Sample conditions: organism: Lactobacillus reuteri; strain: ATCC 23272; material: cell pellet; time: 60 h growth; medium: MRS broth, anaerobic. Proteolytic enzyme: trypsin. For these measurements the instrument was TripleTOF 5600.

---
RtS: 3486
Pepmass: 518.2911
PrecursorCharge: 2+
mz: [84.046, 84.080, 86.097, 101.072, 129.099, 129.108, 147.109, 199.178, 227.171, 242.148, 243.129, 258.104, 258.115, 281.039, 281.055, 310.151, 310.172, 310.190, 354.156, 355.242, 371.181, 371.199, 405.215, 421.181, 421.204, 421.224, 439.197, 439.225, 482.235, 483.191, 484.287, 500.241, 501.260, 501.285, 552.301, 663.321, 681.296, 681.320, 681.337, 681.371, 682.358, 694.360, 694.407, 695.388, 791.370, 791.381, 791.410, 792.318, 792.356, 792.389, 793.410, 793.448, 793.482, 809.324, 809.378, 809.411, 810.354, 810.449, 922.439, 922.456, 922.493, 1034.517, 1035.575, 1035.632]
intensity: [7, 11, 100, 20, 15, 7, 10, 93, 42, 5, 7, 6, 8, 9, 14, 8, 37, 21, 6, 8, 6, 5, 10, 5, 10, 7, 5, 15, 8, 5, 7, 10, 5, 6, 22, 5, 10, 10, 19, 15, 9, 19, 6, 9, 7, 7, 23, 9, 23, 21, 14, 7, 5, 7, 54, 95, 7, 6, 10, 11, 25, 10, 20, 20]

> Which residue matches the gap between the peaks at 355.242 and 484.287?
The observed gap, 129.045, agrees with the residue mass of glutamate (E), 129.043.

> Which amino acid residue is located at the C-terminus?
Lysine, written K.

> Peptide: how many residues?
It contains 8 residues.

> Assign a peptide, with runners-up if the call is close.
LLQEIEYK, confident, 99%

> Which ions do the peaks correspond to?
147.11: y1 +K
310.17: y2 +Y
439.23: y3 +E
552.30: y4 +I
681.34: y5 +E
809.41: y6 +Q
405.22: y6++
922.49: y7 +L
227.17: b2 +LL
355.24: b3 +Q
484.29: b4 +E
421.20: y3-H2O
663.32: y5-H2O
791.38: y6-H2O
792.39: y6-NH3
199.18: a2
1035.58: parent
242.15: internal LQ
258.12: internal QE
371.20: internal LQE
500.24: internal QEIE
84.05: imm(E-H2O)
84.08: imm(K-NH3)
86.10: imm(L/I)
101.07: imm(Q)

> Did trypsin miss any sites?
No missed cleavages.